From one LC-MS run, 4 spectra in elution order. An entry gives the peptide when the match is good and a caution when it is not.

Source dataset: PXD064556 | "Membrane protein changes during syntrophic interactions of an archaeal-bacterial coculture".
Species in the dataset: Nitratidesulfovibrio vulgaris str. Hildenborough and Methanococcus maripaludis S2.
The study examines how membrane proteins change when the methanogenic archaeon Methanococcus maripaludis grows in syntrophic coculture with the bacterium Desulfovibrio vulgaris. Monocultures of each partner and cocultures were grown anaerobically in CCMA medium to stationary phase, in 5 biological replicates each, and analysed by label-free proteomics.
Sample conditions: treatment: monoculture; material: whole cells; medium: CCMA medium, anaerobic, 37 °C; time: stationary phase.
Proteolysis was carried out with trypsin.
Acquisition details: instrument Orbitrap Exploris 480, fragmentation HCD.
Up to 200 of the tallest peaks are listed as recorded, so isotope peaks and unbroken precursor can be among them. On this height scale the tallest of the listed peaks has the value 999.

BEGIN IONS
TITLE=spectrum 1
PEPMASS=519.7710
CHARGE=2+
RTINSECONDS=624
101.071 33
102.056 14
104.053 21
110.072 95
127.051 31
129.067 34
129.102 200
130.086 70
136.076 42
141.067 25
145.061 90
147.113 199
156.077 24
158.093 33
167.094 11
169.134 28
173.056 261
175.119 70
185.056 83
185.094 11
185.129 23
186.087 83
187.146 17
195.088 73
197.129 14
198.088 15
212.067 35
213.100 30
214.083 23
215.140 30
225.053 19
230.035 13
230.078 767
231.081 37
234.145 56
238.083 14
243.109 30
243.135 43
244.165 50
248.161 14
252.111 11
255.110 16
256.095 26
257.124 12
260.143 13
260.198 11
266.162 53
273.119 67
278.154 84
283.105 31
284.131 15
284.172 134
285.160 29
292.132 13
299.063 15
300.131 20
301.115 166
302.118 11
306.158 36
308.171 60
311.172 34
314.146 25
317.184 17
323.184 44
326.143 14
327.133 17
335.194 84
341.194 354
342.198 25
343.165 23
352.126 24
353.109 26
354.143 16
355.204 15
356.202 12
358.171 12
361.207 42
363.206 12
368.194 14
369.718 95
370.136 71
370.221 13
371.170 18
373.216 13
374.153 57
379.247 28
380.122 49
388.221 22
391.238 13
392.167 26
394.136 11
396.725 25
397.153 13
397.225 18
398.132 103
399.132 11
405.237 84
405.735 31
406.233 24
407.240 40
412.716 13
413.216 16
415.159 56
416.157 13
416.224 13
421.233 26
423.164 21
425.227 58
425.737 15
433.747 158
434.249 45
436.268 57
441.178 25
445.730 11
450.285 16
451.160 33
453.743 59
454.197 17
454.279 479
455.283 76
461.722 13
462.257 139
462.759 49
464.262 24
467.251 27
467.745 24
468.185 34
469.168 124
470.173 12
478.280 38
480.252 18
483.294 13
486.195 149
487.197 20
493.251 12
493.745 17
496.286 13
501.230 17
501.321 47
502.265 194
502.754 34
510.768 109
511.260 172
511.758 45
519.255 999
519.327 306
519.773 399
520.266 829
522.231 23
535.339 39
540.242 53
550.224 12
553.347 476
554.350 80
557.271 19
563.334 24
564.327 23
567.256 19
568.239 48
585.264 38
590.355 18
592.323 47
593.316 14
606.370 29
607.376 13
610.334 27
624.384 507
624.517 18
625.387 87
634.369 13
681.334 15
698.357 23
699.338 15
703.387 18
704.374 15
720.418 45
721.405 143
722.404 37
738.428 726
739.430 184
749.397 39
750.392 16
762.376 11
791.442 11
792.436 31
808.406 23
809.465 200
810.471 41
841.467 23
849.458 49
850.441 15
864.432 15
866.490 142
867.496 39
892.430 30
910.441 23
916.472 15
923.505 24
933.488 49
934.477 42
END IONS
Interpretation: DGGANAVLGHK
Confidence in the match: confident
Intensity explained: 62%; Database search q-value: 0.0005; Order not fixed by the main ion series: none
Interpreted peaks:
  147.113 y1+
  284.172 y2+
  341.194 y3+
  454.279 y4+
  553.347 y5+
  624.384 y6+
  738.428 y7+
  369.718 y7++
  809.465 y8+
  405.237 y8++
  866.490 y9+
  433.747 y9++
  923.505 y10+
  462.257 y10++
  173.056 b2+
  230.078 b3+
  301.115 b4+
  415.159 b5+
  486.195 b6+
  585.264 b7+
  892.430 b10+
  129.102 y1-H2O+
  130.086 y1-NH3+
  266.162 y2-H2O+
  323.184 y3-H2O+
  436.268 y4-H2O+
  721.405 y7-NH3+
  361.207 y7-NH3++
  792.436 y8-NH3+
  396.725 y8-NH3++
  849.458 y9-NH3+
  453.743 y10-NH3++
  212.067 b3-H2O+
  283.105 b4-H2O+
  398.132 b5-NH3+
  468.185 b6-H2O+
  469.168 b6-NH3+
  567.256 b7-H2O+
  568.239 b7-NH3+
  145.061 a2+
  273.119 a4+
  557.271 a7+
  864.432 a10+
  510.768 precursor-H2O++
  511.260 precursor-NH3++
  519.773 precursor++
  101.071 int GA-CO
  129.067 int GA
  158.093 int AN-CO
  167.094 int GH-CO
  186.087 int AN
  195.088 int GH
  243.109 int GAN
  257.124 int ANA
  300.131 int GGAN
  308.171 int LGH
  314.146 int GANA
  407.240 int VLGH
  110.072 immonium H
  231.081 b3+ 13C
  302.118 b4+ 13C
  342.198 y3+ 13C
  370.221 y7++ 13C
  397.225 y8-NH3++ 13C
  399.132 b5-NH3+ 13C
  405.735 y8++ 13C
  406.233 y8++ 13C2
  434.249 y9++ 13C
  455.283 y4+ 13C
  462.759 y10++ 13C
  470.173 b6-NH3+ 13C
  487.197 b6+ 13C
  511.758 precursor-NH3++ 13C
  554.350 y5+ 13C
  625.387 y6+ 13C
  722.404 y7-NH3+ 13C
  739.430 y7+ 13C
  810.471 y8+ 13C
  867.496 y9+ 13C

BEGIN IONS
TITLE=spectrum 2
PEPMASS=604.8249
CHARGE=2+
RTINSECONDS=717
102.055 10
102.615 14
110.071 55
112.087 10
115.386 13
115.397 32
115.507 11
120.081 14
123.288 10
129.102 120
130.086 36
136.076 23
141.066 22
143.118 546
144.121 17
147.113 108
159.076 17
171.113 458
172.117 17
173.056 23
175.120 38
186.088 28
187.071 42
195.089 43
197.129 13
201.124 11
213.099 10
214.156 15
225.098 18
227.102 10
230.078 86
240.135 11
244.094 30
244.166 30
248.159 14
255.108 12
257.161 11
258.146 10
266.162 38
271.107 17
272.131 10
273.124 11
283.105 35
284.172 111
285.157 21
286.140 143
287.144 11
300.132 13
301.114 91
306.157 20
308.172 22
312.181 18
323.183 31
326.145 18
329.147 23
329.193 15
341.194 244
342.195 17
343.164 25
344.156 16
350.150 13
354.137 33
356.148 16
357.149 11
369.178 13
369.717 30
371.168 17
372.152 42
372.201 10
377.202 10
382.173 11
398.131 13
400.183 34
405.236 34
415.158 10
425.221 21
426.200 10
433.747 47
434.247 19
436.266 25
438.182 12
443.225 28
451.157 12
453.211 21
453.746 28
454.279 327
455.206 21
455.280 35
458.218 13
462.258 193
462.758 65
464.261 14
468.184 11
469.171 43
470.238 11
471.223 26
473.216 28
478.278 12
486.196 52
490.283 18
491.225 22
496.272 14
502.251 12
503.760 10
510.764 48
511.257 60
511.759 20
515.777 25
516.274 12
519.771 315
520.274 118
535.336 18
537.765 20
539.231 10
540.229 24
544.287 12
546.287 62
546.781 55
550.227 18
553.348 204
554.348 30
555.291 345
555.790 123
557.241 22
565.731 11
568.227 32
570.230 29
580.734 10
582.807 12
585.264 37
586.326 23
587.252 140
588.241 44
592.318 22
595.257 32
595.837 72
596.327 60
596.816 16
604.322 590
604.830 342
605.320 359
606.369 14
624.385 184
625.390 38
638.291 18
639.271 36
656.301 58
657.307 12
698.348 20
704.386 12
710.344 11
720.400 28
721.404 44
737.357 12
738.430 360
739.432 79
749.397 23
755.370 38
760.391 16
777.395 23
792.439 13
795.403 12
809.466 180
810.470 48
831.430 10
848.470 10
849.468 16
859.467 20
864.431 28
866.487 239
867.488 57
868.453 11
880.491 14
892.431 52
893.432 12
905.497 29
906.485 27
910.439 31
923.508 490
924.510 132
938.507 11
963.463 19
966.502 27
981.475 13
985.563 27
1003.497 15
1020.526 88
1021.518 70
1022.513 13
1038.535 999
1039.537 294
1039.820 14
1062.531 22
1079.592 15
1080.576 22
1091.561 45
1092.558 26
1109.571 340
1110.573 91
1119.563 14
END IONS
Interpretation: VADGGANAVLGHK
Confidence in the match: confident
Intensity explained: 70%; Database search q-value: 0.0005; Order not fixed by the main ion series: none
Interpreted peaks:
  147.113 y1+
  284.172 y2+
  341.194 y3+
  454.279 y4+
  553.348 y5+
  624.385 y6+
  738.430 y7+
  369.717 y7++
  809.466 y8+
  405.236 y8++
  866.487 y9+
  433.747 y9++
  923.508 y10+
  462.258 y10++
  1038.535 y11+
  519.771 y11++
  1109.571 y12+
  555.291 y12++
  171.113 b2+
  286.140 b3+
  343.164 b4+
  400.183 b5+
  471.223 b6+
  585.264 b7+
  656.301 b8+
  755.370 b9+
  868.453 b10+
  1062.531 b12+
  129.102 y1-H2O+
  130.086 y1-NH3+
  266.162 y2-H2O+
  323.183 y3-H2O+
  436.266 y4-H2O+
  721.404 y7-NH3+
  792.439 y8-NH3+
  906.485 y10-NH3+
  453.746 y10-NH3++
  1020.526 y11-H2O+
  510.764 y11-H2O++
  511.257 y11-NH3++
  1091.561 y12-H2O+
  546.287 y12-H2O++
  546.781 y12-NH3++
  382.173 b5-H2O+
  453.211 b6-H2O+
  638.291 b8-H2O+
  639.271 b8-NH3+
  737.357 b9-H2O+
  143.118 a2+
  258.146 a3+
  443.225 a6+
  159.076 int AD-CO
  173.056 int DG
  186.088 int AN
  187.071 int AD
  195.089 int GH
  230.078 int DGG
  244.094 int ADG
  285.157 int NAV
  300.132 int GGAN
  301.114 int ADGG
  308.172 int LGH
  110.071 immonium H
  144.121 a2+ 13C
  172.117 b2+ 13C
  287.144 b3+ 13C
  342.195 y3+ 13C
  434.247 y9++ 13C
  455.280 y4+ 13C
  462.758 y10++ 13C
  511.759 y11-NH3++ 13C
  520.274 y11++ 13C
  554.348 y5+ 13C
  555.790 y12++ 13C
  625.390 y6+ 13C
  657.307 b8+ 13C
  739.432 y7+ 13C
  810.470 y8+ 13C
  867.488 y9+ 13C
  924.510 y10+ 13C
  1039.537 y11+ 13C
  1092.558 y12-H2O+ 13C
  1110.573 y12+ 13C

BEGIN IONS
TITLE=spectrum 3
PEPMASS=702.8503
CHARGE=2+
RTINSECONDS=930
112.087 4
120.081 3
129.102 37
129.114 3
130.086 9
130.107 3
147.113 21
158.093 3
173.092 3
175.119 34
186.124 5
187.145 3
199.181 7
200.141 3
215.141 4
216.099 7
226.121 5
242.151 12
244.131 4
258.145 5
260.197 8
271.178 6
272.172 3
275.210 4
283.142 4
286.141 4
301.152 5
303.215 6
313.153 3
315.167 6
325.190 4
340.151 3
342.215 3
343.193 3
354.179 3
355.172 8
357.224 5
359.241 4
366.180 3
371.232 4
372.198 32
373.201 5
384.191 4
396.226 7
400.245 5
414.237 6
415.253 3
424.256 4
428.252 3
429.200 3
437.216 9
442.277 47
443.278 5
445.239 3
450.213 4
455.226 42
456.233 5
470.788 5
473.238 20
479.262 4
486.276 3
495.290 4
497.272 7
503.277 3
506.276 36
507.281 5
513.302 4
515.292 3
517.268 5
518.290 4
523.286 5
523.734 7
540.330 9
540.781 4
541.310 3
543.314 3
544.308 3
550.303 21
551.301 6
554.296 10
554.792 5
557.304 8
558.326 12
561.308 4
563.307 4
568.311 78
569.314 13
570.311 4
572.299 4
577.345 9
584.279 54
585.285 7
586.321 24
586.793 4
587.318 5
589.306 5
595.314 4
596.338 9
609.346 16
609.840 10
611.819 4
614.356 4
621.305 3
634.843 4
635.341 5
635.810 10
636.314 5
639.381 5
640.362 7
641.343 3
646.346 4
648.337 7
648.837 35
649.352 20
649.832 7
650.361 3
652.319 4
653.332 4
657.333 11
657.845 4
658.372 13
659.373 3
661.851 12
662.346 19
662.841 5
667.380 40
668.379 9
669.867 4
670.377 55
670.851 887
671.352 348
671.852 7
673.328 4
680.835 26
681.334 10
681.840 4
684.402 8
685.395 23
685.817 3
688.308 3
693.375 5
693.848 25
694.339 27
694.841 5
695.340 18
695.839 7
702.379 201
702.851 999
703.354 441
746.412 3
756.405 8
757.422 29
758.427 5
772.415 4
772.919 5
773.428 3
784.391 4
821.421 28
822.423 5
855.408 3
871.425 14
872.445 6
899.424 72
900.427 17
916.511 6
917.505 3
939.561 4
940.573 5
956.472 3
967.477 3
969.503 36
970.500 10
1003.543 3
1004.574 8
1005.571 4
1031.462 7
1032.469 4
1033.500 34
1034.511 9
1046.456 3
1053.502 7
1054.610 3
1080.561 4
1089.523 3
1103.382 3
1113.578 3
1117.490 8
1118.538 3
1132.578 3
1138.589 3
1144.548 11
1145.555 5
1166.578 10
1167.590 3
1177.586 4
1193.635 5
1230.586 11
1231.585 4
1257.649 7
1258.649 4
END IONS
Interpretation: TNRPDSIDM[Oxidation]ALR
Confidence in the match: possible
Interpreted peaks:
  175.119 y1+
  359.241 y3+
  506.276 y4+
  621.305 y5+
  821.421 y7+
  1033.500 y9+
  216.099 b2+
  372.198 b3+
  584.279 b5+
  784.391 b7+
  899.424 b8+
  450.213 b8++
  1046.456 b9+
  523.734 b9++
  1117.490 b10+
  1230.586 b11+
  158.093 y1-NH3+
  271.178 y2-NH3+
  342.215 y3-NH3+
  442.277 y4-CH4SO+
  557.304 y5-CH4SO+
  757.422 y7-CH4SO+
  872.445 y8-CH4SO+
  969.503 y9-CH4SO+
  586.793 y10-NH3++
  355.172 b3-NH3+
  384.191 b7-NH3++
  1053.502 b10-CH4SO+
  1166.578 b11-CH4SO+
  756.405 a7+
  871.425 a8+
  670.851 precursor-CH4SO++
  693.848 precursor-H2O++
  694.339 precursor-NH3++
  702.851 precursor++
  112.087 immonium R-NH3
  129.114 immonium R
  373.201 b3+ 13C
  443.278 y4-CH4SO+ 13C
  507.281 y4+ 13C
  585.285 b5+ 13C
  671.352 precursor-CH4SO++ 13C
  671.852 precursor-CH4SO++ 13C2
  694.841 precursor-NH3++ 13C
  703.354 precursor++ 13C
  758.427 y7-CH4SO+ 13C
  822.423 y7+ 13C
  900.427 b8+ 13C
  970.500 y9-CH4SO+ 13C
  1034.511 y9+ 13C
  1167.590 b11-CH4SO+ 13C
  1231.585 b11+ 13C

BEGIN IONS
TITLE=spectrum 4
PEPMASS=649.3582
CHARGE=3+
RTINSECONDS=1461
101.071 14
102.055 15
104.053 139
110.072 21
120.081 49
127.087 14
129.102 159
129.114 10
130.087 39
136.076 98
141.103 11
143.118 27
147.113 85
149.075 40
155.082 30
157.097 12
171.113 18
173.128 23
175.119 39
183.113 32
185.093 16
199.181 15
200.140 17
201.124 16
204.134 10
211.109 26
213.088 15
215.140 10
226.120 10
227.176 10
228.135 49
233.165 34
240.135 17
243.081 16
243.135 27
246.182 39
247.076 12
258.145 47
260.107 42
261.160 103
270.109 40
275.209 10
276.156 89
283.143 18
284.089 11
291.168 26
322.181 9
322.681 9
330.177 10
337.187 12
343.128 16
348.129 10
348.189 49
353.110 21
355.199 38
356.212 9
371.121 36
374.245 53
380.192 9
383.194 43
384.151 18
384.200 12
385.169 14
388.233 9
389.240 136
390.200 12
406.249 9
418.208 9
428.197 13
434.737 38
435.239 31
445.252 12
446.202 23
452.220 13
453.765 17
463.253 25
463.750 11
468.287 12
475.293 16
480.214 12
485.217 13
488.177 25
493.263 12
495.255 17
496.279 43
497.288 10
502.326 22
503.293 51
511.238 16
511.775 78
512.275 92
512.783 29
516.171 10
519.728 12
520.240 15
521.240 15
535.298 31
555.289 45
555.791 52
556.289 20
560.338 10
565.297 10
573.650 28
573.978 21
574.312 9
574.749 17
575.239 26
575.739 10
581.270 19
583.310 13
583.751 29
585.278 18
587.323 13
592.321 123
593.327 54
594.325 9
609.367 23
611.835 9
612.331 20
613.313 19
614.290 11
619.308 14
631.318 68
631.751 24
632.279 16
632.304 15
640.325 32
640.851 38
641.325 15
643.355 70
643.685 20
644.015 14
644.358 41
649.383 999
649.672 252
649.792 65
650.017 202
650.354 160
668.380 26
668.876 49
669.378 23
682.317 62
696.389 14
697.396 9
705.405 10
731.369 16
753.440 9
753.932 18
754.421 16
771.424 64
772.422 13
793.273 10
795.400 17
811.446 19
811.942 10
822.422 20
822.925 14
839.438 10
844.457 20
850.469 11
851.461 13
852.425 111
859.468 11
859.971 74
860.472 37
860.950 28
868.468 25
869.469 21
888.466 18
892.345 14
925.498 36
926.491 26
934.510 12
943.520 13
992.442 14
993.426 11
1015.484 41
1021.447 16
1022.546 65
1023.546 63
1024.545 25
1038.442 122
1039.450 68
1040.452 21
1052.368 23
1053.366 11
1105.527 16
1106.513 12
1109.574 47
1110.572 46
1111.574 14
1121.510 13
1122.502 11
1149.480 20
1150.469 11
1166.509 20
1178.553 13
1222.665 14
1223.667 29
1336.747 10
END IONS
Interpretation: LNPDGIIISPGPGAPENKR at M+1
Confidence in the match: confident
Intensity explained: 22%; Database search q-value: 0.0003; Order not fixed by the main ion series: L1-N2, P3-D4, G5-I6, G13-A14, P15-K18
Interpreted peaks:
  175.119 y1+
  643.355 y5+
  322.181 y5++
  771.424 y7+
  868.468 y8+
  434.737 y8++
  925.498 y9+
  463.253 y9++
  1022.546 y10+
  511.775 y10++
  1109.574 y11+
  555.289 y11++
  1222.665 y12+
  611.835 y12++
  668.380 y13++
  753.440 y15++
  859.468 y17++
  228.135 b2+
  696.389 y6-H2O+
  850.469 y8-H2O+
  211.109 b2-NH3+
  480.214 b5-NH3+
  592.321 b6-H2O+
  705.405 b7-H2O+
  200.140 a2+
  102.055 immonium E
  129.114 immonium R
  322.681 y5++ 13C
  435.239 y8++ 13C
  512.275 y10++ 13C
  555.791 y11++ 13C
  556.289 y11++ 13C2
  593.327 b6-H2O+ 13C
  594.325 b6-H2O+ 13C2
  644.358 y5+ 13C
  668.876 y13++ 13C
  669.378 y13++ 13C2
  697.396 y6-H2O+ 13C
  772.422 y7+ 13C
  859.971 y17++ 13C
  860.472 y17++ 13C2
  869.469 y8+ 13C
  1023.546 y10+ 13C
  1024.545 y10+ 13C2
  1110.572 y11+ 13C
  1111.574 y11+ 13C2
  1223.667 y12+ 13C